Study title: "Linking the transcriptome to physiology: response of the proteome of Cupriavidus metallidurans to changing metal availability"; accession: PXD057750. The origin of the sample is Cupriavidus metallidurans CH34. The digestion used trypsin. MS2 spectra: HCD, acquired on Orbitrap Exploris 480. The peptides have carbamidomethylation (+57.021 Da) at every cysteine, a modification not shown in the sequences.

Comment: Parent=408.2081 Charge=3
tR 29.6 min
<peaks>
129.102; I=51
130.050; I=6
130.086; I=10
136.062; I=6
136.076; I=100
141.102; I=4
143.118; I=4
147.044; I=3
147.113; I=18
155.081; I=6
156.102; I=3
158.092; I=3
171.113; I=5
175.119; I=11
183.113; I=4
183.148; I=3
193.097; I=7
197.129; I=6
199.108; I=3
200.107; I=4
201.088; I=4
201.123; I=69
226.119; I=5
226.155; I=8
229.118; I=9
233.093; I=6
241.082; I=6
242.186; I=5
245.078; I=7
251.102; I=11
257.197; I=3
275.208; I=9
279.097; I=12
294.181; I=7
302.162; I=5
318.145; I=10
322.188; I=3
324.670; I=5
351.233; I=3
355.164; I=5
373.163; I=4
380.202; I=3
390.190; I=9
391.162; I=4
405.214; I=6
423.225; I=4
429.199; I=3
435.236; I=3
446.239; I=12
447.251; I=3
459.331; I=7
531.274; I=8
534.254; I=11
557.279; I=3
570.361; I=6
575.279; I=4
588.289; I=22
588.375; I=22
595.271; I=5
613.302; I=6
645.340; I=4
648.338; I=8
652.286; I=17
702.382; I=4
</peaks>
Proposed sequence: KPGYEPQEFK [confident]
Modifications: none
Monoisotopic mass: 1221.6030 Da
Precursor error: -0.4 ppm
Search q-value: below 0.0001
Protein match: Extra-cytoplasmic Solute Receptor (bug, Q1LIE0)
Location: 106-115
Species: Cupriavidus metallidurans
Peak identities:
<peaks>
129.102; I=51 <y1-H2O>
130.050; I=6 <?>
130.086; I=10 <y1-NH3>
136.062; I=6 <?>
136.076; I=100 <Imm-Y>
141.102; I=4 <?>
143.118; I=4 <?>
147.044; I=3 <?>
147.113; I=18 <y1>
155.081; I=6 <?>
156.102; I=3 <?>
158.092; I=3 <?>
171.113; I=5 <?>
175.119; I=11 <?>
183.113; I=4 <?>
183.148; I=3 <?>
193.097; I=7 <?>
197.129; I=6 <?>
199.108; I=3 <?>
200.107; I=4 <?>
201.088; I=4 <?>
201.123; I=69 <?>
226.119; I=5 <?>
226.155; I=8 <b2>
229.118; I=9 <?>
233.093; I=6 <?>
241.082; I=6 <?>
242.186; I=5 <?>
245.078; I=7 <?>
251.102; I=11 <?>
257.197; I=3 <?>
275.208; I=9 <?>
279.097; I=12 <?>
294.181; I=7 <y2>
302.162; I=5 <?>
318.145; I=10 <int(PGY)>
322.188; I=3 <?>
324.670; I=5 <y5++>
351.233; I=3 <?>
355.164; I=5 <int(EPQ)>
373.163; I=4 <?>
380.202; I=3 <?>
390.190; I=9 <?>
391.162; I=4 <?>
405.214; I=6 <y3-H2O>
423.225; I=4 <y3>
429.199; I=3 <?>
435.236; I=3 <?>
446.239; I=12 <b4>
447.251; I=3 <?>
459.331; I=7 <?>
531.274; I=8 <?>
534.254; I=11 <y4-NH3>
557.279; I=3 <?>
570.361; I=6 <?>
575.279; I=4 <b5>
588.289; I=22 <?>
588.375; I=22 <?>
595.271; I=5 <?>
613.302; I=6 <?>
645.340; I=4 <?>
648.338; I=8 <y5>
652.286; I=17 <?>
702.382; I=4 <?>
</peaks>